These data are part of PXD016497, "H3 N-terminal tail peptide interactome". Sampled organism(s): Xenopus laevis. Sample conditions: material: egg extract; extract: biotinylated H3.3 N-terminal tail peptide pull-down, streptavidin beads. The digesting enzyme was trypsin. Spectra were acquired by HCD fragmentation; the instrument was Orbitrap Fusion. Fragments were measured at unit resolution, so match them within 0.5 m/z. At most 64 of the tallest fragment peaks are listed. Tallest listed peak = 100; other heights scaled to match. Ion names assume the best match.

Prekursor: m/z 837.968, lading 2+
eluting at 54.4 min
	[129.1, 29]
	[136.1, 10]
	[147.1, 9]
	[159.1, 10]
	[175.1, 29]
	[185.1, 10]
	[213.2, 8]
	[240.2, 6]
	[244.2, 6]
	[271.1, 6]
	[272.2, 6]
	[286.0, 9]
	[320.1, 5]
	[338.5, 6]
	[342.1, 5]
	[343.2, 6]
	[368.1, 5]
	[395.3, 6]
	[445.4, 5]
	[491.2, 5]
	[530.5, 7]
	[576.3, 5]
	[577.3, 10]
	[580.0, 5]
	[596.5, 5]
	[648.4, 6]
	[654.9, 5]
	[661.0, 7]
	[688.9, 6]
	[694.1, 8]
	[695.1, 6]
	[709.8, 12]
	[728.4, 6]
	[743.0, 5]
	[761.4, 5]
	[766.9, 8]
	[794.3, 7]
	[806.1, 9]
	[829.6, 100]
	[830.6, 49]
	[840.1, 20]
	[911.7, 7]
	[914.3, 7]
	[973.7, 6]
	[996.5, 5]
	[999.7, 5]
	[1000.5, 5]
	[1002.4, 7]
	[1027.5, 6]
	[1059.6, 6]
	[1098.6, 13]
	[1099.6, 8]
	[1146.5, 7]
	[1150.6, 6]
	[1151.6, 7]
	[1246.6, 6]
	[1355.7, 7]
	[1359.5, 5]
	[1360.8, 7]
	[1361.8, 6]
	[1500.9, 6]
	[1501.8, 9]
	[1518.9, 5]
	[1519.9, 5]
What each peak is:
| m/z | ion |
|---|---|
| 175.1 | y1 +R |
| 1027.5 | y9 |
| 1098.6 | y10 +A |
| 1355.7 | y12 +QE |
| 1518.9 | y13 +Y |
| 320.1 | b2 +RY |
| 577.3 | b4 +QE |
| 648.4 | b5 +A |
| 761.4 | b6 +L |
| 1002.4 | b8 +QL |
| 1059.6 | b9 +G |
| 1146.5 | b10 +S |
| 271.1 | y2-NH3 |
| 1501.8 | y13-NH3 |
| 129.1 | a1 |
| 1246.6 | a11 |
| 136.1 | Imm-Y |
| 1099.6 | y10 M+1 |
| 1519.9 | y13 M+1 |
Shortlist:
* RYQEALQLGSQLLR 99%
Mods: none; Monoisotopic mass: 1673.9213 Da; Share of listed intensity explained: 29%; Source protein: PCI domain-containing protein (psmd11.L, A0A974BWF1); Species: Xenopus laevis; Measured neutral mass: 1673.921 Da